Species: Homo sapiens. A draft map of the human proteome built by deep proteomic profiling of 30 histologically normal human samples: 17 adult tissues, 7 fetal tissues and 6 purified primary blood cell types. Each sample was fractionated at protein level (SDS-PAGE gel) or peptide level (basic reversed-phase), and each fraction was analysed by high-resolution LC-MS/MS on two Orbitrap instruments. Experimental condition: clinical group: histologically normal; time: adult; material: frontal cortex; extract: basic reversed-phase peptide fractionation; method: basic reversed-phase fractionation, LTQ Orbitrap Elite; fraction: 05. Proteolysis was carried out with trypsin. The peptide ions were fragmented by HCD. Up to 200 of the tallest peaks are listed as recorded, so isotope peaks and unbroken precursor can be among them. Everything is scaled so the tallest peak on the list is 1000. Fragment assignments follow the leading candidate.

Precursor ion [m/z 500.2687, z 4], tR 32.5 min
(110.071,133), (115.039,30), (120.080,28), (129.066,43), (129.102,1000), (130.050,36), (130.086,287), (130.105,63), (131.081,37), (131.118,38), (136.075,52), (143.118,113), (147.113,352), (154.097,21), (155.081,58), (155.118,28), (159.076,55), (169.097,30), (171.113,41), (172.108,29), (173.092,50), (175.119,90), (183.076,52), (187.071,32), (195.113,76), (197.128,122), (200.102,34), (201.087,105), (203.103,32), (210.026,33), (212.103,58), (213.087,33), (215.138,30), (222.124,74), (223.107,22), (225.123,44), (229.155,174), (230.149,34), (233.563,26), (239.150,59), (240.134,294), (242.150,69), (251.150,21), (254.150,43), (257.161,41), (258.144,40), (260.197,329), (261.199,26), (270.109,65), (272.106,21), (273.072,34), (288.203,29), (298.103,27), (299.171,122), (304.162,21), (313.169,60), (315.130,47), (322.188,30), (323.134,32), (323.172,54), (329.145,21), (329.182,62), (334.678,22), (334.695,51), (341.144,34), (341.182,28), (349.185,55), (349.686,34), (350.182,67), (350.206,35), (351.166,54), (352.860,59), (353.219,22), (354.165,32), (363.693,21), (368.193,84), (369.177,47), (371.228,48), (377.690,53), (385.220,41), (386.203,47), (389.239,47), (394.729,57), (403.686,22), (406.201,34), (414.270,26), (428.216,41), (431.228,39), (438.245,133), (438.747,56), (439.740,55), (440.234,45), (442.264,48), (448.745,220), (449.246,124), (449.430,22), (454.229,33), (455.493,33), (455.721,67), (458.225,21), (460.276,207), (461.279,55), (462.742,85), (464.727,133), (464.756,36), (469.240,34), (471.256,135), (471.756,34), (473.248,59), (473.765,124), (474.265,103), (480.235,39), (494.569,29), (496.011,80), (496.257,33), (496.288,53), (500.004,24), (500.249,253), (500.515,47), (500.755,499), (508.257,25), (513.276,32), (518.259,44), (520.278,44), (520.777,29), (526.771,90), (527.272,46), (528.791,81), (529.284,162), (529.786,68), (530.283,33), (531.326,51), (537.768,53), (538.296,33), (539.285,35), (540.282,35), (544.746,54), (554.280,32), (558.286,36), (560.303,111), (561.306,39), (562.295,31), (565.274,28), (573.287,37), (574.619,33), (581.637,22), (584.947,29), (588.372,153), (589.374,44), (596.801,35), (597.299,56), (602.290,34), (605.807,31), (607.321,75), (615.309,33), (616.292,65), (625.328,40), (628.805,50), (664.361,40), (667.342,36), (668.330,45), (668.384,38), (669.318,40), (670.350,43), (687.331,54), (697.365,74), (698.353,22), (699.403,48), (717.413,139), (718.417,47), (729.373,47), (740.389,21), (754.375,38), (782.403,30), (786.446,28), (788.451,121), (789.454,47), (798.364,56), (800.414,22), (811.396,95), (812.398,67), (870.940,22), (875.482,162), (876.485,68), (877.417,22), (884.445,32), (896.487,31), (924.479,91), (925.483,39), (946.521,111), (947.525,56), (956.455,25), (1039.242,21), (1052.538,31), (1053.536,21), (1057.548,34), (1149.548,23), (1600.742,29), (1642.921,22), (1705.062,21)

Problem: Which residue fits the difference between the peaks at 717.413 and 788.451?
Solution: Here the gap is 71.038, a match for alanine (A) with its residue mass of 71.037.

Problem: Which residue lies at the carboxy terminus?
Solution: Lysine [K].

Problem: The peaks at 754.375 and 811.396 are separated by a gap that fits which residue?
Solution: Measured gap 57.021 versus residue mass 57.021: a match to glycine (G).

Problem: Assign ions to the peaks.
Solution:
147.113  y1
260.197  y2
389.239  y3
460.276  y4
588.372  y5
717.413  y6
788.451  y7
394.729  y7++
875.482  y8
438.245  y8++
946.521  y9
473.765  y9++
240.134  b2
368.193  b3
496.288  b4
625.328  b5
313.169  b5++
754.375  b6
377.690  b6++
811.396  b7
406.201  b7++
924.479  b8
462.742  b8++
1052.538  b9
526.771  b9++
562.295  b10++
605.807  b11++
129.102  y1-H2O
130.086  y1-NH3
371.228  y3-H2O
442.264  y4-H2O
699.403  y6-H2O
350.206  y6-H2O++
464.756  y9-H2O++
1057.548  y10-NH3
528.791  y10-H2O++
529.284  y10-NH3++
222.124  b2-H2O
223.107  b2-NH3
350.182  b3-H2O
351.166  b3-NH3
607.321  b5-H2O
304.162  b5-H2O++
369.177  b6-NH3++
454.229  b8-NH3++
518.259  b9-NH3++
596.801  b11-H2O++
597.299  b11-NH3++
896.487  a8
496.011  parent-NH3++++
131.081  AS-CO internal
143.118  GL-CO internal
159.076  AS internal
171.113  GL internal
172.108  QA-CO internal
173.092  AE-CO internal
183.076  AE-H2O internal
187.071  EG internal
200.102  QA internal
201.087  AE internal
230.149  KE-CO internal
242.150  LQ internal
257.161  KQ internal
258.144  KE internal
299.171  GLQ internal
329.182  AEK internal
386.203  QKE internal
428.216  EGLQ internal
458.225  EKAE internal
130.105  y1-H2O M+1
261.199  y2 M+1
438.747  y8++ M+1
461.279  y4 M+1
474.265  y9++ M+1
496.257  parent-NH3++++ M+1
527.272  b9++ M+1
529.786  y10-NH3++ M+1
530.283  y10-NH3++ M+2
589.374  y5 M+1
718.417  y6 M+1
789.454  y7 M+1
812.398  b7 M+1
876.485  y8 M+1
925.483  b8 M+1
947.525  y9 M+1
1053.536  b9 M+1

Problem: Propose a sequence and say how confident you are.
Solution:
- [-17.0265]-QKQKEEGLQASAEKAELK | 99%

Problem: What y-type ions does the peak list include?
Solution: y1, y2, y3, y4, y5, y6, y7, y8 and y9.